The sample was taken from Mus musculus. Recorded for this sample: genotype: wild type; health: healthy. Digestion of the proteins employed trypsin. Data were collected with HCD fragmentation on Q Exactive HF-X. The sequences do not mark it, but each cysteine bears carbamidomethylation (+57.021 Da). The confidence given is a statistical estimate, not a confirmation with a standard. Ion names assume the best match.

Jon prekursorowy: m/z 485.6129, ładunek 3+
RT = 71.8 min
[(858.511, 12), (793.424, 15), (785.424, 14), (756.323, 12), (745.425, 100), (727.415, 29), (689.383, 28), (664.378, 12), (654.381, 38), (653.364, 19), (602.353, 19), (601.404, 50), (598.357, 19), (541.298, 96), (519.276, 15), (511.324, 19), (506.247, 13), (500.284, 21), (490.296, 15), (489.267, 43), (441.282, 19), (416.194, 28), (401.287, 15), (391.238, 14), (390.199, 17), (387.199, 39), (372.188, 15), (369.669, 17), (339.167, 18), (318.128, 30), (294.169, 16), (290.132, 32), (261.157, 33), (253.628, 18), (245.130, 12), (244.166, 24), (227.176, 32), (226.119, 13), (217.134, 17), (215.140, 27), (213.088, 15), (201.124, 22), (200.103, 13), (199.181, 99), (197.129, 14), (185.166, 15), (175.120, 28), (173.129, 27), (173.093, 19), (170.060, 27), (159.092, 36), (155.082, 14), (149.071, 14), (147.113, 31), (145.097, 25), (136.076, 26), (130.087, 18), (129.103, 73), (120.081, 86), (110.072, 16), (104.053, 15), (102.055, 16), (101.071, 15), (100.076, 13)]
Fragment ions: 147.113 = y1 +K, 261.157 = y2 +N, 390.199 = y3 +E, 489.267 = y4 +V, 602.353 = y5 +L, 689.383 = y6 +S, 200.103 = b2 +AQ, 441.282 = b4 +KL, 653.364 = b6 +PD, 129.103 = y1-H2O, 130.087 = y1-NH3, 372.188 = y3-H2O, 101.071 = immonium Q, 102.055 = immonium E
Interpretation: AQKLPDLSLVENK (very likely, 90%)
Mods: none
Elemental formula: C64H111N17O21
Cleavages seen: 9 of 12
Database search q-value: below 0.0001
Source protein: Protein PRRC2C (Prrc2c, Q3TLH4)
Location: 2050-2062
Species: Mus musculus
Another precursor seems to contribute: IIFSPVAPK/2 at m/z 486.30, with 227.176 = b2, 244.166 = y2, 511.324 = y5, 598.357 = y6, 745.425 = y7, 858.511 = y8